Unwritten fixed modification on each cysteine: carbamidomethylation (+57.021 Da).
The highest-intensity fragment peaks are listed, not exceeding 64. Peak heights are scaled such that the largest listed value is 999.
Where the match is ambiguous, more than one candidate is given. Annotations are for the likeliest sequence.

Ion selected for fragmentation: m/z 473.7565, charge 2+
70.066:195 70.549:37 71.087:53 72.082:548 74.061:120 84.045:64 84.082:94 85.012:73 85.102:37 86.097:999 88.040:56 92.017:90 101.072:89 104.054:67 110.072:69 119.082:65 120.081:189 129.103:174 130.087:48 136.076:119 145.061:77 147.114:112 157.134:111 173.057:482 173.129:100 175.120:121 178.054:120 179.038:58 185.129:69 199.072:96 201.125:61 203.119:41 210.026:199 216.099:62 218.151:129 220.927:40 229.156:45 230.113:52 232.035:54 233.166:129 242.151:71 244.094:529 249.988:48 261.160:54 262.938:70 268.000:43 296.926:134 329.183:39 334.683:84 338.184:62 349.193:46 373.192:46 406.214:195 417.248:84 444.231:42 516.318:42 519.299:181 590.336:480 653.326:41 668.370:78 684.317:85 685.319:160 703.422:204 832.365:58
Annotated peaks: {"147.114": "y1 +K", "218.151": "y2 +A", "349.193": "y3 +M", "406.214": "y4 +G", "519.299": "y5 +I", "590.336": "y6 +A", "703.422": "y7 +I", "173.057": "b2 +DG", "244.094": "b3 +A", "129.103": "y1-H2O", "130.087": "y1-NH3", "201.125": "y2-NH3", "88.040": "a1", "145.061": "a2", "216.099": "a3", "157.134": "internal-AI-CO", "185.129": "internal-AI", "242.151": "internal-GAI", "373.192": "internal-AIGM", "84.082": "Imm-K-NH3", "86.097": "Imm-L/I", "104.054": "Imm-M"}
Leading candidate: DGAIAIGMAK, very strong, 99%
PTMs: none
Chemical formula: C40H71N11O13S
Precursor error: +3.3 ppm
Intensity explained: 52%
Bond coverage: 8 of 9
Measured neutral mass: 945.498 Da

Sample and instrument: The proteins had been digested by trypsin. MS/MS acquired on Q Exactive.